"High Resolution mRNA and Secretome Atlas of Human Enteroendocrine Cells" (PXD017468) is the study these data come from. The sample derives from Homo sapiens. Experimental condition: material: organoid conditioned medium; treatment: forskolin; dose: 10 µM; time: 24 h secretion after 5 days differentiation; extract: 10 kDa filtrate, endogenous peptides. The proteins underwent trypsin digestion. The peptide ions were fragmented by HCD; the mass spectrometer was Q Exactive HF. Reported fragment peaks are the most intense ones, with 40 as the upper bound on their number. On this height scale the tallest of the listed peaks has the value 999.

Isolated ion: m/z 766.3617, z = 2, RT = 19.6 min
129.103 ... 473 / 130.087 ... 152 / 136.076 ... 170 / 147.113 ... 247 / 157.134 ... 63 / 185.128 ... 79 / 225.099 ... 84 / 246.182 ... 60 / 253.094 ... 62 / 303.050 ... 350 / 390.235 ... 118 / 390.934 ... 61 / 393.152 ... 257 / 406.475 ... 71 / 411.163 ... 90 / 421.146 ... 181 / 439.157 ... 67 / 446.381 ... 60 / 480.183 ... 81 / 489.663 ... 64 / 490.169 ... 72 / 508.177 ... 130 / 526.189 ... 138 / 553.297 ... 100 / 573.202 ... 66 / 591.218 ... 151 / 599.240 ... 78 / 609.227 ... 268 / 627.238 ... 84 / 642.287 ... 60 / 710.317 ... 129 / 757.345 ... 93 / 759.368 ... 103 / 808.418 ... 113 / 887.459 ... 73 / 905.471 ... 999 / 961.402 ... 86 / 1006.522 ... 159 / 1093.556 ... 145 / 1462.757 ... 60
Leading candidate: EGDHSTPPSAYGSVK, 99%
Mods: none | Intensity explained: 71% | Bond coverage: 8 of 14 | Measured neutral mass: 1530.709 Da
Peak annotations: y1-H2O 129.103, y1-NH3 130.087, imm Y 136.076, y1 147.113, internal HS 225.099, y2 246.182, internal DH 253.094, y4 390.235, a4 411.163, b4-H2O 421.146, b4 439.157, b5-H2O 508.177, b5 526.189, y5 553.297, a6 599.240, b6-H2O 609.227, b6 627.238, precursor-H2O^2 757.345, y8 808.418, y9-H2O 887.459, y9 905.471, b10-H2O 961.402, y10 1006.522, y11 1093.556